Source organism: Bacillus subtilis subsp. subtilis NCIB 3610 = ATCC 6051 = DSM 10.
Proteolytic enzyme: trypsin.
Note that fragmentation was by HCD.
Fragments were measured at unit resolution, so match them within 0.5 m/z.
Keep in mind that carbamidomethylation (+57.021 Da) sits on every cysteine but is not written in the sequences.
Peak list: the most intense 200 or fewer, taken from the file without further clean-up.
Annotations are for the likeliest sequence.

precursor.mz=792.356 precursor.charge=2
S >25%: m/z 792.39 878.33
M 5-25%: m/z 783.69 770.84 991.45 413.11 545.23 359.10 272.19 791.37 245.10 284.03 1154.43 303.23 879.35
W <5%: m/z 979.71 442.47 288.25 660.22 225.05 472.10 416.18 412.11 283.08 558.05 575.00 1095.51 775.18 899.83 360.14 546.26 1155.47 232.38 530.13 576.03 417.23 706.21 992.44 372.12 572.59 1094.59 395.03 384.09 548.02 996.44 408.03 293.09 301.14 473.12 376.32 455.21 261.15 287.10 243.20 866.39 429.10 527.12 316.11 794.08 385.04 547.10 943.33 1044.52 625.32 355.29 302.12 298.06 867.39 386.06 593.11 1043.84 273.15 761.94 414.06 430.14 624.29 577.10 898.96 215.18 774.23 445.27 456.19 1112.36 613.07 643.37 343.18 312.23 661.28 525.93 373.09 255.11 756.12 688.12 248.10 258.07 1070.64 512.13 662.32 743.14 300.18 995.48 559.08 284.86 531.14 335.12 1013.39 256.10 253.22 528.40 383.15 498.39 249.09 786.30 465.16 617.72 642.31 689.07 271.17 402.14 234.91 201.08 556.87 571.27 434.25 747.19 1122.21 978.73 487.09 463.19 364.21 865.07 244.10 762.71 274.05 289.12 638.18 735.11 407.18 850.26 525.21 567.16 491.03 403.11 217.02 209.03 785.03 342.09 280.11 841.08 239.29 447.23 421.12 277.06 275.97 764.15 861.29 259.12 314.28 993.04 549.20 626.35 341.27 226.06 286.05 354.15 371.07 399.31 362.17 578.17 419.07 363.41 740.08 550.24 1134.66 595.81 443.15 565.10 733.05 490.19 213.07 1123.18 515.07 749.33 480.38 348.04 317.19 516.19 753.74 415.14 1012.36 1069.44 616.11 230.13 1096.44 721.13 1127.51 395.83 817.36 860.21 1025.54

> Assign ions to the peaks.
303.23 y3 +AGR, 416.18 y4 +I, 545.23 y5 +E, 660.22 y6 +D, 878.33 y8 +SM, 991.45 y9 +I, 1154.43 y10 +Y, 301.14 b3 +QGD, 706.21 b6 +EYI, 283.08 b3-H2O, 284.03 b3-NH3, 412.11 b4-H2O, 413.11 b4-NH3, 775.18 b7-H2O, 402.14 a4, 783.69 precursor-H2O^2, 414.06 b4-NH3+i, 546.26 y5+i, 661.28 y6+i, 879.35 y8+i, 992.44 y9+i, 1155.47 y10+i

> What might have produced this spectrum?
QGDEYISMDEIAGR, confident, 99%